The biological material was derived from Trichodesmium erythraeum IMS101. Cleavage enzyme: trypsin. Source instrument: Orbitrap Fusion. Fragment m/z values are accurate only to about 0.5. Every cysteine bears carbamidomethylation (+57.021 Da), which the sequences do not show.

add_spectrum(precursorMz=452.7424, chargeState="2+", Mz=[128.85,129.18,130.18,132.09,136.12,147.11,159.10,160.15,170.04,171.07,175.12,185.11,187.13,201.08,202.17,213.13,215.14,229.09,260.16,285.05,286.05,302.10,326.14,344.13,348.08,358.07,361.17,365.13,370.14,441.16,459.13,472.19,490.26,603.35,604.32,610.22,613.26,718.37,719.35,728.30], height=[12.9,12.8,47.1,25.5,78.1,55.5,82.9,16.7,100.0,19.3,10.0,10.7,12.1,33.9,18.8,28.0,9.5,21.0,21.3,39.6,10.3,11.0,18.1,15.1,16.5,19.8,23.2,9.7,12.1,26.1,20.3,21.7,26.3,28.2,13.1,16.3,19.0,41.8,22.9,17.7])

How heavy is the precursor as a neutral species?
M = (m/z − 1.00728) × 2 = 903.470 Da.

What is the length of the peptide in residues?
7 residues long.

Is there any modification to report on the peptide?
Modifications to report: none.

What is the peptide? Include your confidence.
WDIETLK
Confidence: very strong, 99%

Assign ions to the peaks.
y1+: 147.11
y2+: 260.16
b2+: 302.10
y3+: 361.17
y4+: 490.26
y5+: 603.35
y5+ isotope: 604.32
y6+: 718.37
y6+ isotope: 719.35

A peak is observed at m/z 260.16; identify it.
The annotation at m/z 260.16 is y2+, which stands for the last 2 residues (LK), charge 1+.

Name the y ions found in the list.
y1, y2, y3, y4, y5 and y6.

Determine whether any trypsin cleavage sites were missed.
No site was missed.